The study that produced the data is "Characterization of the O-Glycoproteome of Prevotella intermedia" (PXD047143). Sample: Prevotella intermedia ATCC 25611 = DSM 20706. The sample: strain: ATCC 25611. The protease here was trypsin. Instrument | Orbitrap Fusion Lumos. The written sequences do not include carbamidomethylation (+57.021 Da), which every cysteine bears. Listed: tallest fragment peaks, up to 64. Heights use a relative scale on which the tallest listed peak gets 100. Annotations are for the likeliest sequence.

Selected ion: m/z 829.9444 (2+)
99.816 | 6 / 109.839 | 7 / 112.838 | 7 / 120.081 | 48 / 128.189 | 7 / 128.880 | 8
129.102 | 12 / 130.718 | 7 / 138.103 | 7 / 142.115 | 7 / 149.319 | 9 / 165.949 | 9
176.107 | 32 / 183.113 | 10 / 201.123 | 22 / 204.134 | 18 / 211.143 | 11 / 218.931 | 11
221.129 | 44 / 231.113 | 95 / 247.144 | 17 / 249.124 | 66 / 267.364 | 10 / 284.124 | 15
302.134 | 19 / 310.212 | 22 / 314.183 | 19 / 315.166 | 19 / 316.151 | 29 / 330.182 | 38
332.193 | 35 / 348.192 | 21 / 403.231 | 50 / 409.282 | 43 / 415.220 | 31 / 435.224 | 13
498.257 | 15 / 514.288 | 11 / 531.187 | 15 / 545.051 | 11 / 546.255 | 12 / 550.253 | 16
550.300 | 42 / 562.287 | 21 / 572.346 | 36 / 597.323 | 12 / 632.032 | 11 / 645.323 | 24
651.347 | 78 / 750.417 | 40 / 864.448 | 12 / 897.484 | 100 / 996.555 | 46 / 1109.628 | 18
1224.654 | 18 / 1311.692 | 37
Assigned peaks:
ion	m/z
y2	204.134
y3	332.193
y4	403.231
y5	550.300
y6	651.347
y7	750.417
y8	897.484
y9	996.555
y10	1109.628
y11	1224.654
y12	1311.692
b2	249.124
b3	348.192
b4	435.224
b5	550.253
y1-H2O	129.102
y3-H2O	314.183
y3-NH3	315.166
b2-H2O	231.113
b3-H2O	330.182
b6-H2O	645.323
a2	221.129
int TV-H2O	183.113
int TV	201.123
int VF	247.144
int VSD-H2O	284.124
int VSD	302.134
int SDL	316.151
int VSDL	415.220
imm(F)	120.081
Sequences that fit:
1. FTVSDLVFVTFAQGK - 99%
Calculated mass: 1657.8716 Da
Mass error: +1.6 ppm
Explained intensity: 74%
Order taken from the database: F1-T2, G14-K15